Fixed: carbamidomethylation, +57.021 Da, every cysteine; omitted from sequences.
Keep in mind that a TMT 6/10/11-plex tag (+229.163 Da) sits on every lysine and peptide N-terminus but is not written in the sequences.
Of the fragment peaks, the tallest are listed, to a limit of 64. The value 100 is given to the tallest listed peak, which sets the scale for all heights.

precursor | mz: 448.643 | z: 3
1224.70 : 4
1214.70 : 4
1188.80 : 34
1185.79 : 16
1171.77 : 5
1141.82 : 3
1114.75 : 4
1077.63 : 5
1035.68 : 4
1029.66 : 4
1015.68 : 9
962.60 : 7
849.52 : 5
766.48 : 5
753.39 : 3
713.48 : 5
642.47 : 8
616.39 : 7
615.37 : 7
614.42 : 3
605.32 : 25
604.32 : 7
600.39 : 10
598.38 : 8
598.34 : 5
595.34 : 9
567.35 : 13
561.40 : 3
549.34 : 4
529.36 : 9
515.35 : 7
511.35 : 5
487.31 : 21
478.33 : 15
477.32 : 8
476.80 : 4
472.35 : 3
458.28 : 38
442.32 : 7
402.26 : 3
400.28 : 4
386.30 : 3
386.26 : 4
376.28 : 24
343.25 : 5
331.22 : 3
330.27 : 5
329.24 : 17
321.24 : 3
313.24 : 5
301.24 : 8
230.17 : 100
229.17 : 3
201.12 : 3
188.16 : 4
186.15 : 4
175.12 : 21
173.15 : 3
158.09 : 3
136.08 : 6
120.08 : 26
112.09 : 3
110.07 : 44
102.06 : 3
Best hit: VASLLVKR
Chance of being right: 99%
Chemical formula: C56[13C]8H116N14[15N]2O14
Ion assignments: [(175.12, "y1+"), (1015.68, "y7+"), (329.24, "b1+"), (400.28, "b2+"), (487.31, "b3+"), (600.39, "b4+"), (713.48, "b5+"), (158.09, "y1-NH3+"), (515.35, "y2-NH3+"), (614.42, "y3-NH3+"), (301.24, "a1+"), (112.09, "Imm-R-NH3"), (230.17, "cleaved tag")]

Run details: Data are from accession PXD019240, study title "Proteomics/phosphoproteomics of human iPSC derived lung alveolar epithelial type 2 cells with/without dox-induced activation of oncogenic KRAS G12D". In terms of species, the sample is from Homo sapiens. The sample: strain: iPSC line with NKX2-1 GFP and SFTPC tdTomato reporters; material: iPSC-derived alveolar epithelial type 2 cells; genotype: doxycycline-inducible KRAS G12D in AAVS1; extract: whole proteome; tmt mix: doxycycline vs vehicle. Digest: trypsin. Instrument for these spectra: Q Exactive HF-X. The software merged each recognised isotope cluster into one peak at charge 1.